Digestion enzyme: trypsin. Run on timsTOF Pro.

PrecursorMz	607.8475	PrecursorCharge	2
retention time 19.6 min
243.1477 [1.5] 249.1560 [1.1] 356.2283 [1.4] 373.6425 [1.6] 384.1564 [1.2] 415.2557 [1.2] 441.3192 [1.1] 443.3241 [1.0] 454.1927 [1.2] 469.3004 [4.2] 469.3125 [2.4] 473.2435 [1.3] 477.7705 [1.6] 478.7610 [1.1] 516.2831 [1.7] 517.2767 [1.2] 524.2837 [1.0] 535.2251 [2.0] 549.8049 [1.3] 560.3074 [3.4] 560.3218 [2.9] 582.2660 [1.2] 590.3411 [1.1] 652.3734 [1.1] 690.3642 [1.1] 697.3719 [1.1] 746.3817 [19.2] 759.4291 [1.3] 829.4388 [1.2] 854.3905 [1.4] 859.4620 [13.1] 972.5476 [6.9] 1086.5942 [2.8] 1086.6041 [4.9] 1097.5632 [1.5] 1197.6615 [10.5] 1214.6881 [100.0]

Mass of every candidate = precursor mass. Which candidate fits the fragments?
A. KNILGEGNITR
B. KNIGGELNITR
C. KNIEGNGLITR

Option: A; peptide: KNILGEGNITR. Matched b and y ions stand at 8 for A, 5 for B and 5 for C.

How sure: 0.99
Fragment matches: precursor (1214.6881); y7 (746.3817); y8 (859.4620); y9 (972.5476); y5 (560.3218); y10 (1086.5942); b4 (469.3125); y9-H2O²⁺ (477.7705); b2 (243.1477); b3 (356.2283); a4 (441.3192)